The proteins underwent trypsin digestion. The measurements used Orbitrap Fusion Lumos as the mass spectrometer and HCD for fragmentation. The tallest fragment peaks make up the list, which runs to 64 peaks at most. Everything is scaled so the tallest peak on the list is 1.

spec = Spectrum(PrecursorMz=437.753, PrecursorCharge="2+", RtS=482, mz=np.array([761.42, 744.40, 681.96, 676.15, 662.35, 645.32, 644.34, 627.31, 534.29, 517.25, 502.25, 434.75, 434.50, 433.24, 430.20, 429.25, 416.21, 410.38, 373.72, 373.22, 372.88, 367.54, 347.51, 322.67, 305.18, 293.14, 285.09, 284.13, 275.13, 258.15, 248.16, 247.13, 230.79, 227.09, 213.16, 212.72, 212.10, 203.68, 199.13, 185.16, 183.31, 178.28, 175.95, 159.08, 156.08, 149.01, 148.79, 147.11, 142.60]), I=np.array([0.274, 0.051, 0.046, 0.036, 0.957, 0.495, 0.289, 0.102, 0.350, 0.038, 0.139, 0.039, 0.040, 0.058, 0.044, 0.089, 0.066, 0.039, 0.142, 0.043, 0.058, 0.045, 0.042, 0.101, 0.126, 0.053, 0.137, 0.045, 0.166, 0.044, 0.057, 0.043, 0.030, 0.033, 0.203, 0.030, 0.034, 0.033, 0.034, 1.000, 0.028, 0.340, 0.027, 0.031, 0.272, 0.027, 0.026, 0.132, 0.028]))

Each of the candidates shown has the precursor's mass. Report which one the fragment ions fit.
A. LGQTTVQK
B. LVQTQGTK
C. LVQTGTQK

Answer: B
Looking at matched b and y ions, we get 2 for A, 8 for B and 6 for C.

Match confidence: 99%
Ions assigned: 147.11 y1 +K | 248.16 y2 +T | 305.18 y3 +G | 433.24 y4 +Q | 534.29 y5 +T | 662.35 y6 +Q | 761.42 y7 +V | 213.16 b2 +LV | 416.21 y4-17 | 644.34 y6-18 | 645.32 y6-17 | 322.67 y6-18^2+ | 744.40 y7-17 | 185.16 a2 | 159.08 internal GT